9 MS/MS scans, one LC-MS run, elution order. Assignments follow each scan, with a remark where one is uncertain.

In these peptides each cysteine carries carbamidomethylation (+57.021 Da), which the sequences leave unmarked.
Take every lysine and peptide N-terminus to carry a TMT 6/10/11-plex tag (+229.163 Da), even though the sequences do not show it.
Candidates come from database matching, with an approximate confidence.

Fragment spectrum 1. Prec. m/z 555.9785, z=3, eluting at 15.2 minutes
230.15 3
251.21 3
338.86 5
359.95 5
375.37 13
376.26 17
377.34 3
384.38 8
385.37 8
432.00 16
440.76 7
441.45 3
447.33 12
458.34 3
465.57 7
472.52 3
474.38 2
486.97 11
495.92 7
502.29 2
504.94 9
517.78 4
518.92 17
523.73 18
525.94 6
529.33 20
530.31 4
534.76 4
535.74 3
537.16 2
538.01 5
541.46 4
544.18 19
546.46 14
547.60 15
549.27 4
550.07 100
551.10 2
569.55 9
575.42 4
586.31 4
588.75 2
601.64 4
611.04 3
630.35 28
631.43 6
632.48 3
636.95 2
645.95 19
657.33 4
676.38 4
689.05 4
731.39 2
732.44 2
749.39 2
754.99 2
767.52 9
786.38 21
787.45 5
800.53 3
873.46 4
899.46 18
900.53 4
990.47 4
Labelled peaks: 529.33: y(5); 630.35: y(6); 767.52: y(7); 384.38: y(7)^2; 458.34: b(2); 586.31: b(3); 657.33: b(4); 786.38: b(5); 899.46: b(6); 518.92: b(7)^2; 569.55: b(8)^2; 375.37: y(7)-H2O^2; 432.00: y(8)-H2O^2; 550.07: precursor-H2O^3; 530.31: y(5) isotope; 631.43: y(6) isotope; 787.45: b(5) isotope; 900.53: b(6) isotope
Peptide call: VQ[+0.9840]QAELHTGSLPR, 75%; VQQ[+0.9840]AELHTGSLPR, 15%
Localization is not certain.

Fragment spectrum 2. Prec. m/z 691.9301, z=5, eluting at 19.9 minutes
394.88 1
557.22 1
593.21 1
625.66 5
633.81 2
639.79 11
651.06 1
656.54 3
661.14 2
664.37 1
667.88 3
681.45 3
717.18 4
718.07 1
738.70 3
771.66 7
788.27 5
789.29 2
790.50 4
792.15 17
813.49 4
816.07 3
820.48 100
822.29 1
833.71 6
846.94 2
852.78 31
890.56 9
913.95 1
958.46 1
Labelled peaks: 717.18: y(5); 788.27: y(6); 890.56: b(6); 792.15: b(12)^2; 852.78: b(21)^3; 718.07: y(5) isotope; 789.29: y(6) isotope
Peptide call: NPHQALLHTANRPEDECVGEGLACHQLC, 90%

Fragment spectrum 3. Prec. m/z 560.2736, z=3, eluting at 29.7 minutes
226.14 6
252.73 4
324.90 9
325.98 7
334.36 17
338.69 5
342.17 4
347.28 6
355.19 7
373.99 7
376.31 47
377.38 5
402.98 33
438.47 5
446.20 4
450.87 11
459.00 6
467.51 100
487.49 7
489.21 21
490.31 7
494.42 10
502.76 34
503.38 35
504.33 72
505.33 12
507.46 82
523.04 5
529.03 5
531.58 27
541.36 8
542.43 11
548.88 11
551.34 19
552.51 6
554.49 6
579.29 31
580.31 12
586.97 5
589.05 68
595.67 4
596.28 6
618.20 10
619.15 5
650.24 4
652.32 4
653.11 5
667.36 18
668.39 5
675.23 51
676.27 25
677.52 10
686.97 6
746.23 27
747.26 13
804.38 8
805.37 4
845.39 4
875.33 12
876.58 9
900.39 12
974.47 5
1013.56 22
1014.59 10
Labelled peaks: 489.21: y(4); 618.20: y(5); 675.23: y(6); 746.23: y(7); 875.33: y(8); 579.29: b(2); 804.38: b(4); 531.58: b(7)^2; 490.31: y(4) isotope; 580.31: b(2) isotope; 619.15: y(5) isotope; 747.26: y(7) isotope; 805.37: b(4) isotope
Peptide call: YWPQEAGEYAVH, 99%

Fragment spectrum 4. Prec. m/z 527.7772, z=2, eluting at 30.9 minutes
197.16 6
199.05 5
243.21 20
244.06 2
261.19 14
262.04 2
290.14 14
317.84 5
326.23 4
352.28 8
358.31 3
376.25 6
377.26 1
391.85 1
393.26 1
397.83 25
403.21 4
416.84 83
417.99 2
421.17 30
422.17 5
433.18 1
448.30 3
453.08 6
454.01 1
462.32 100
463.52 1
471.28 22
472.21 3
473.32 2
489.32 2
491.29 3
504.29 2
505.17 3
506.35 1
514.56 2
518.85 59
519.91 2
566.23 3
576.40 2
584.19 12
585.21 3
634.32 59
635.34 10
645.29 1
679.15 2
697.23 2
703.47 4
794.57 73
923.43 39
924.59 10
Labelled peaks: 261.19: y(2); 421.17: y(3); 584.19: y(4); 358.31: b(2); 471.28: b(3); 634.32: b(4); 794.57: b(5); 923.43: b(6); 243.21: y(2)-H2O; 403.21: y(3)-H2O; 566.23: y(4)-H2O; 518.85: precursor-H2O^2; 422.17: y(3) isotope; 472.21: b(3) isotope; 585.21: y(4) isotope; 635.34: b(4) isotope; 924.59: b(6) isotope
Peptide call: GALYCEL, 99%

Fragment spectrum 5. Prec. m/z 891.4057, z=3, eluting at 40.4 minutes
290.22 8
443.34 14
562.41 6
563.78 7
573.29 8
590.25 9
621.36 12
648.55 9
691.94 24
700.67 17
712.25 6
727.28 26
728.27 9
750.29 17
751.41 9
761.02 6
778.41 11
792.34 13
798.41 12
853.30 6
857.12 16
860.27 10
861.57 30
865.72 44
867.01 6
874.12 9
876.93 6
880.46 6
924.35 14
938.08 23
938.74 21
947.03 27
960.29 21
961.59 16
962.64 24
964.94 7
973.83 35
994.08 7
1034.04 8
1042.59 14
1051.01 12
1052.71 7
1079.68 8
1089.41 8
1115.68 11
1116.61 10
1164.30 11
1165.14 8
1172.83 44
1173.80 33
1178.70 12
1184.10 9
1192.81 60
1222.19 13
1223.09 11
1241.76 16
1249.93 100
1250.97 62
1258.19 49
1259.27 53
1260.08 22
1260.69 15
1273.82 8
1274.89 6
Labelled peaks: none made
Peptide call: no reliable match

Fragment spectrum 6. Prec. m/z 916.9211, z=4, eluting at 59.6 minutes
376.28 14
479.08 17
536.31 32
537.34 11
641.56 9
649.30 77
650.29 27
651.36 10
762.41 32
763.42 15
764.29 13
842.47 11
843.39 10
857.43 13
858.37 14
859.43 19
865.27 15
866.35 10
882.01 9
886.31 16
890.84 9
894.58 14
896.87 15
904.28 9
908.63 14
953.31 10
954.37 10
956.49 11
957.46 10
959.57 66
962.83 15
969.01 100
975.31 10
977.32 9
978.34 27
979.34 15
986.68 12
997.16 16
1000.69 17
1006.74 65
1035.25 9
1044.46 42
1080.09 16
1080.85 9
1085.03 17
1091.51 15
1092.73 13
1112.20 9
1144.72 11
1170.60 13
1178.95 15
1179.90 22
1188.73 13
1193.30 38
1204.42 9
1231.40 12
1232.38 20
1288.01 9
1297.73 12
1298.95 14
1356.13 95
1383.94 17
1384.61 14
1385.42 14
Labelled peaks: 376.28: y(1); 536.31: y(2); 649.30: y(3); 762.41: y(4); 956.49: y(6); 1288.01: y(20)^2; 1006.74: y(24)^3; 865.27: b(5); 978.34: b(6); 1091.51: b(7); 858.37: b(13)^2; 1297.73: b(20)^2; 537.34: y(2) isotope; 650.29: y(3) isotope; 763.42: y(4) isotope; 866.35: b(5) isotope; 979.34: b(6) isotope
Peptide call: CEECGLLLSSEGECQGCYPLDGHILCK with a sodium ion in place of a proton (+21.982 Da); the site is not settled, 90%

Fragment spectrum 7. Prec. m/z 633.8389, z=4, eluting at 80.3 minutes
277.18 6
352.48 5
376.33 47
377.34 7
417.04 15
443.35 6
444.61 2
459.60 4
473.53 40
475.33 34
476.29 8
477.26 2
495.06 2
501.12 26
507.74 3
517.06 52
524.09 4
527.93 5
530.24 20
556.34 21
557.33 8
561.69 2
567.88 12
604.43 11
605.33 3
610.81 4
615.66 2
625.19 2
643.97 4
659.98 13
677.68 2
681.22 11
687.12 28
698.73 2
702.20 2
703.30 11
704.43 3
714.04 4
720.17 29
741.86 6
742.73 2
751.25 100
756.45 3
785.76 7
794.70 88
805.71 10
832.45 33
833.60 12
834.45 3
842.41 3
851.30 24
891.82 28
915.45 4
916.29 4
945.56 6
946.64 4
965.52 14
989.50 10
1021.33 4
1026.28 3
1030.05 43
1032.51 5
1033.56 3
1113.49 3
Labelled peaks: 376.33: y(1); 475.33: y(2); 604.43: y(3); 851.30: y(13)^2; 915.45: y(14)^2; 443.35: b(2); 556.34: b(3); 703.30: b(4); 832.45: b(5); 1032.51: b(7); 517.06: b(7)^2; 891.82: b(14)^2; 473.53: y(6)^2 or b(6)^2; 751.25: y(4) or y(11)^2; 794.70: y(12)^2 or b(12)^2; 377.34: y(1) isotope; 476.29: y(2) isotope; 557.33: b(3) isotope; 605.33: y(3) isotope; 704.43: b(4) isotope; 833.60: b(5) isotope; 1033.56: b(7) isotope
Peptide call: NVIFEISPTEEVGDFEVK with a sodium ion in place of a proton (+21.982 Da); the site is not settled, 90%

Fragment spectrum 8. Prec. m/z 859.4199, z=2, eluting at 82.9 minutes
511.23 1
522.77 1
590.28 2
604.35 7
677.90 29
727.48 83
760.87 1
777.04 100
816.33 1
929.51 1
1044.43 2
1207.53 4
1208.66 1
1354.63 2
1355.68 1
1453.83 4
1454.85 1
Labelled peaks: 511.23: y(4); 590.28: b(3); 816.33: b(5); 929.51: b(6); 1044.43: b(7); 1207.53: b(8); 604.35: b(8)^2; 1354.63: b(9); 677.90: b(9)^2; 1453.83: b(10); 1208.66: b(8) isotope; 1355.68: b(9) isotope; 1454.85: b(10) isotope
Peptide call: EACPELDYFVVF, 90%

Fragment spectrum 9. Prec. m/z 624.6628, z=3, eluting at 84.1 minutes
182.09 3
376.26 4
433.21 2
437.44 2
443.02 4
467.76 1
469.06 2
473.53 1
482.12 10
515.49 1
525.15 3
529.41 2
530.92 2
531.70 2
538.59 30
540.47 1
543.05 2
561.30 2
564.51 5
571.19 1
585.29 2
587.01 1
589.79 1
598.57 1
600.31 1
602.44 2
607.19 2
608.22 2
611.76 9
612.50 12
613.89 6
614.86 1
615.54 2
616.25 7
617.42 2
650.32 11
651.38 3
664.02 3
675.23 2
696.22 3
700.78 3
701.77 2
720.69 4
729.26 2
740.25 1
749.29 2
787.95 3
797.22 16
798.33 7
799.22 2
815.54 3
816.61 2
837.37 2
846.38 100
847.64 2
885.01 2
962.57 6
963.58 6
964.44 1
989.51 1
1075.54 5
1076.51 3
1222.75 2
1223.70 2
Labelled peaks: 182.09: y(1); 482.12: y(4); 650.32: y(6); 797.22: y(7); 585.29: b(3); 815.54: b(5); 962.57: b(6); 1075.54: b(7); 538.59: b(7)^2; 1222.75: b(8); 611.76: b(8)^2; 846.38: b(13)^2; 798.33: y(7) isotope; 816.61: b(5) isotope; 1076.51: b(7) isotope; 1223.70: b(8) isotope
Peptide call: ELIDDFIFPASNVY, 80%

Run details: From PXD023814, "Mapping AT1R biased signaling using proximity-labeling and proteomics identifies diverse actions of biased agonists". Origin (species): Homo sapiens. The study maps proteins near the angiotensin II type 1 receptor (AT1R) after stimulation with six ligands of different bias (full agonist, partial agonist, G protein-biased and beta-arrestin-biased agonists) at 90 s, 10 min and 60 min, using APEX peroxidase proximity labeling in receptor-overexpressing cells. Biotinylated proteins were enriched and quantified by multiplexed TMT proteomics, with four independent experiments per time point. Doxycycline-induced AT1R-APEX cells, biotin-phenol/H2O2 labeling, TCA precipitation, streptavidin enrichment, LysC/trypsin on-bead digestion, SL-TMT labeling and pooling, Sep-Pak C18; Orbitrap Fusion / Fusion Lumos LC-MS/MS. Sample details: material: cells (streptavidin-enriched proximity-labeled proteins); genotype: doxycycline-inducible AT1R-APEX overexpression; extract: biotin-streptavidin enrichment; method: TMT multiplexed labeling, Orbitrap. The protein sample was treated with trypsin for digestion. Fragmentation method: CID. MS2 resolution: low (0.5 m/z tolerance).